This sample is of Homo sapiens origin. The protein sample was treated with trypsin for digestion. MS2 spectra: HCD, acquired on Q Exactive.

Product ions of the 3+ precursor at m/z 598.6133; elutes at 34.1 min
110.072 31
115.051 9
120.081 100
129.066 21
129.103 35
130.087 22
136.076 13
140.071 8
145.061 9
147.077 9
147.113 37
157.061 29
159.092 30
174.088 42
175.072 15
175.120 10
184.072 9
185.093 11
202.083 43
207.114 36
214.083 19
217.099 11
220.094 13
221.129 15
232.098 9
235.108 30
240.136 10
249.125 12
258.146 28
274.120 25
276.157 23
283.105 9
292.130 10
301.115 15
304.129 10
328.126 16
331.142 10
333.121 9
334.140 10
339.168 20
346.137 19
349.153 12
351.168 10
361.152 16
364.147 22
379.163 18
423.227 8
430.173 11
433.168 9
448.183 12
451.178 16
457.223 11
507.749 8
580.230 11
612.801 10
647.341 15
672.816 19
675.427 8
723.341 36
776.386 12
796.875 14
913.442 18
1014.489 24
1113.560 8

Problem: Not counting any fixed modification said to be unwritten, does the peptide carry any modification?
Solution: The answer is no.

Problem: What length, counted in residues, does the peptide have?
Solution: Number of residues: 16.

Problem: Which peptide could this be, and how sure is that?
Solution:
1) NSFTCQVTHEGNTVEK, 99%

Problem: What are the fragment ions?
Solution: [(110.072, "immonium H"), (120.081, "immonium F"), (129.103, "y1-H2O"), (130.087, "y1-NH3"), (147.113, "y1"), (174.088, "a2"), (184.072, "b2-H2O"), (202.083, "b2"), (207.114, "int. SF-CO"), (217.099, "int. SF-H2O"), (221.129, "int. FT-CO"), (235.108, "int. SF"), (249.125, "int. FT"), (258.146, "y2-H2O"), (276.157, "y2"), (283.105, "int. EGN-H2O"), (301.115, "int. EGN"), (331.142, "b3-H2O"), (349.153, "b3"), (457.223, "y8 2+"), (507.749, "y9 2+"), (612.801, "y11-NH3 2+"), (647.341, "y6"), (672.816, "y12 2+"), (723.341, "y13 2+"), (776.386, "y7"), (796.875, "y14 2+"), (913.442, "y8"), (1014.489, "y9"), (1113.560, "y10")]

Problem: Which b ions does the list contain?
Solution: b2 and b3.